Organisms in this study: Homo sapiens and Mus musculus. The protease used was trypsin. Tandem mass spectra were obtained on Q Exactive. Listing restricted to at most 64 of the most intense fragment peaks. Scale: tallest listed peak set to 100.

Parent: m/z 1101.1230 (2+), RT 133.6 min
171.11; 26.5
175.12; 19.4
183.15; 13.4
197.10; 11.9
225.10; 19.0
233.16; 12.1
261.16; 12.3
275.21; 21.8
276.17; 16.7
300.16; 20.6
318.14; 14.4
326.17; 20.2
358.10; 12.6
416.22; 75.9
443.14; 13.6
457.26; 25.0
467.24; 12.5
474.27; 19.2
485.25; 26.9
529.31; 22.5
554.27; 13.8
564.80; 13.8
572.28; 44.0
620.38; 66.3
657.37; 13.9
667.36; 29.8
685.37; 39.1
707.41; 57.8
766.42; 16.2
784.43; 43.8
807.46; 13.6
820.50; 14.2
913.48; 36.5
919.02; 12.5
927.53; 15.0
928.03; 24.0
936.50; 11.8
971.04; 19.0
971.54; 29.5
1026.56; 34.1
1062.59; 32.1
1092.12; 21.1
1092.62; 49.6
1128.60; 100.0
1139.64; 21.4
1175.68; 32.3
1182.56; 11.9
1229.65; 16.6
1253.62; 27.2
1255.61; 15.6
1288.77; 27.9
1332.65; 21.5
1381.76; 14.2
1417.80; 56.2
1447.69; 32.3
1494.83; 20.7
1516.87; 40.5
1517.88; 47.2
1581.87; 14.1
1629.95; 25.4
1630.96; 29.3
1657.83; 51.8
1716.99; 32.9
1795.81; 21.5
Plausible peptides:
  FLSHSLVELLNQISPTFKK: very high
Modifications: none | Elemental formula: C103H165N25O28 | Precursor mass error: +2.7 ppm | Explained intensity: 65% | Backbone bonds with an ion: 13 of 18 | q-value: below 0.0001 | Precursor neutral mass: 2200.231 Da | Residues the ladder does not order: F1-L2, N11-Q12, P15-F17
Fragment ions: 197.10 (internal SH-CO); 225.10 (internal SH); 233.16 (a2); 261.16 (b2); 275.21 (y2); 276.17 (internal FK); 457.26 (a4); 467.24 (b4-H2O); 474.27 (internal PTFK); 485.25 (b4); 554.27 (b5-H2O); 572.28 (b5); 620.38 (y5); 657.37 (a6); 667.36 (b6-H2O); 685.37 (b6); 707.41 (y6); 766.42 (b7-H2O); 784.43 (b7); 820.50 (y7); 913.48 (b8); 919.02 (y16-NH3^2); 927.53 (y16^2); 928.03 (y16^2 13C); 971.04 (y17^2); 971.54 (y17^2 13C); 1026.56 (b9); 1062.59 (y9); 1092.12 (prec-H2O^2); 1092.62 (prec-H2O^2 13C); 1139.64 (b10); 1175.68 (y10); 1381.76 (b12); 1417.80 (y12); 1494.83 (b13); 1516.87 (y13); 1517.88 (y13 13C); 1581.87 (b14); 1629.95 (y14); 1630.96 (y14 13C); 1716.99 (y15)